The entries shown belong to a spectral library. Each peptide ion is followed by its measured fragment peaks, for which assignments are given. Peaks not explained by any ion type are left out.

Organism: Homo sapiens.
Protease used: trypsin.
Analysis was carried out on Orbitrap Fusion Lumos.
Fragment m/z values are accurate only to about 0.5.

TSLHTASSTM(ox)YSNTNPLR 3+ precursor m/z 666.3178
```
1033.44:262 "b(10)"
964.48:187 "y(8)"
886.47:146 "b(9)"
802.50:114 "y(7) iso1"
801.44:416 "y(7)"
784.43:245 "y(7)-NH3"
783.44:113 "y(7)-H2O"
715.33:217 "y(6) iso1"
714.48:733 "y(6)"
698.39:123 "b(7)"
611.23:165 "b(6)"
600.37:589 "y(5)"
547.29:189 "y(9)-H2O^2+"
540.36:111 "b(5)"
499.23:352 "y(4)"
439.18:207 "b(4)"
385.32:999 "y(3)"
```
Certainty: 0.99